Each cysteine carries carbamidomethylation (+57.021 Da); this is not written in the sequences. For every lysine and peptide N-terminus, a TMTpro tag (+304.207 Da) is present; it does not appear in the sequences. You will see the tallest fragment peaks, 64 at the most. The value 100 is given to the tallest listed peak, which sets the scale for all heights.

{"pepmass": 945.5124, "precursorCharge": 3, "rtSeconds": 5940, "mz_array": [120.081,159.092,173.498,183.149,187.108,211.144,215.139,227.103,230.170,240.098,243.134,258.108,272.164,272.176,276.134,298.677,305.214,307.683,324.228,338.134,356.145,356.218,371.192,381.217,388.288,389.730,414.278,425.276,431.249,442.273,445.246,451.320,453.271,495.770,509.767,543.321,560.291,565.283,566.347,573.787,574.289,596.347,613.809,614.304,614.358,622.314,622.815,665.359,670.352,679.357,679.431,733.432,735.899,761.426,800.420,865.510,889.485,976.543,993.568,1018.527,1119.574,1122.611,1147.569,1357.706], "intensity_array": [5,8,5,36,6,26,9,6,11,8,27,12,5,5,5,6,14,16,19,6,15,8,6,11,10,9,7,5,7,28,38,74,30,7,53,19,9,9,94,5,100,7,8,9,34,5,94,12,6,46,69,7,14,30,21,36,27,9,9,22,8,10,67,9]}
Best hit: HTAFQEEPILELEQWIDK, probability 99%
Elemental formula: C118[13C]14H202N26[15N]4O38
Mass error: +0.2 ppm
Matched intensity: 93%
Bonds covered: 17 of 17
From protein: Metabolism of cobalamin associated B (Mmab, A0ABK0L5G5)
Position in protein: 136-153
Taxon: Rattus norvegicus
Order taken from the database: none
Fragment matches:
| m/z | ion |
|---|---|
| 574.289 | b7²⁺ |
| 622.815 | b8²⁺ |
| 566.347 | y2 |
| 451.320 | y1 |
| 679.431 | y3 |
| 1147.569 | b7 |
| 509.767 | b6²⁺ |
| 679.357 | b9²⁺ |
| 445.246 | b5²⁺ |
| 865.510 | y4 |
| 183.149 | PI-CO internal |
| 614.358 | b3 |
| 761.426 | b4 |
| 453.271 | EPIL internal |
| 442.273 | b1 |
| 889.485 | b5 |
| 243.134 | LE internal |
| 211.144 | PI internal |
| 1018.527 | b6 |
| 800.420 | b11²⁺ |
| 543.321 | b2 |
| 324.228 | PIL internal |
| 307.683 | b3²⁺ |
| 356.145 | EEP internal |
| 735.899 | b10²⁺ |
| 305.214 | tag ion |
| 258.108 | QE internal |
| 381.217 | b4²⁺ |
| 1122.611 | y6 |
| 976.543 | y5-NH3 |
| 614.304 | b8-NH3²⁺ |
| 215.139 | LE-CO internal |
| 993.568 | y5 |
| 1357.706 | b9 |
| 565.283 | b7-H2O²⁺ |
| 1119.574 | a7 |
| 159.092 | W immonium |
| 613.809 | b8-H2O²⁺ |
| 356.218 | ILE internal |
| 240.098 | QE-H2O internal |
| 414.278 | a1 |
| 733.432 | a4 |
| 596.347 | b3-H2O |
| 670.352 | b9-H2O²⁺ |
| 371.192 | LEQ internal |
| 227.103 | EP internal |
| 338.134 | EEP-H2O internal |
| 298.677 | b3-H2O²⁺ |
| 272.164 | b2²⁺ |
| 120.081 | F immonium |
| 276.134 | FQ internal |

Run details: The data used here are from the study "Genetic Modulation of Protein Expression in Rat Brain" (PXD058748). In terms of species, the sample is from Rattus norvegicus. The digestion used trypsin. Instrument and fragmentation method: Orbitrap Fusion, HCD.